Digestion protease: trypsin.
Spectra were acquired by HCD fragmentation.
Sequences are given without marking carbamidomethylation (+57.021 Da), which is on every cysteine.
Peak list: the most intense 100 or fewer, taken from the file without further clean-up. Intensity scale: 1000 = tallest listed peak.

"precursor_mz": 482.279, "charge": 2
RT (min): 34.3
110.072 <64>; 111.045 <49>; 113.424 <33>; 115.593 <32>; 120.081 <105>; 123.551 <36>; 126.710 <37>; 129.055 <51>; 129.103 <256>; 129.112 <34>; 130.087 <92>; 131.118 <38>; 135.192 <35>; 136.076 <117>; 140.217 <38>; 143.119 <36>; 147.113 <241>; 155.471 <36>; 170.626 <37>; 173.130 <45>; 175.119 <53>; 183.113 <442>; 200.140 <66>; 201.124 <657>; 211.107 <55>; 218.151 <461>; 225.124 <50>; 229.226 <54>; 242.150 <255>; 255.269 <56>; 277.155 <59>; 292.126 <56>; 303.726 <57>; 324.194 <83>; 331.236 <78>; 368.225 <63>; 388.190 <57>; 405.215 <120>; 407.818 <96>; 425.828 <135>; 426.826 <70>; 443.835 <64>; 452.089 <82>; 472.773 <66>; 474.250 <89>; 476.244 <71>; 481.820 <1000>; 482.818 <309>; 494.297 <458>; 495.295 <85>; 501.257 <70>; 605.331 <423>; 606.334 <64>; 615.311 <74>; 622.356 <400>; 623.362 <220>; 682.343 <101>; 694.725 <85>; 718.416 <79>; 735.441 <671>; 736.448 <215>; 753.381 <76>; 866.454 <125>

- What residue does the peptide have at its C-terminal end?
  Lysine [K].

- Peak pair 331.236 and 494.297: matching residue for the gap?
  A residue mass of 163.063, that of tyrosine (Y), matches the observed gap of 163.061.

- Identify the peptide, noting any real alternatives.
  EVLQYLAK
Estimated confidence: very high
Also possible: none

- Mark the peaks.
  735.441 y6+, 201.124 a2+, 218.151 y2+, 494.297 y4+, 605.331 y5-NH3+, 622.356 y5+, 129.103 y1-H2O+, 242.150 int(LQ), 147.113 y1+, 623.362 y5+ M+1, 736.448 y6+ M+1, 405.215 int(LQY), 136.076 Imm-Y, 130.087 y1-NH3+, 324.194 b3-H2O+, 718.416 y6-NH3+, 331.236 y3+, 615.311 b5-H2O+, 200.140 y2-H2O+, 606.334 y5-NH3+ M+1, 368.225 y6++, 277.155 int(YL), 211.107 b2-H2O+

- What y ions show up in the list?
  y1, y2, y3, y4, y5 and y6.

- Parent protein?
  Class E basic helix-loop-helix protein 40 (BHLHE40, O14503), residues 152 to 159.

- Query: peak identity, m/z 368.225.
  At m/z 368.225: y6++, corresponding to the last 6 residues (LQYLAK), charge 2+.

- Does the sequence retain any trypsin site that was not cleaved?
  No missed cleavages.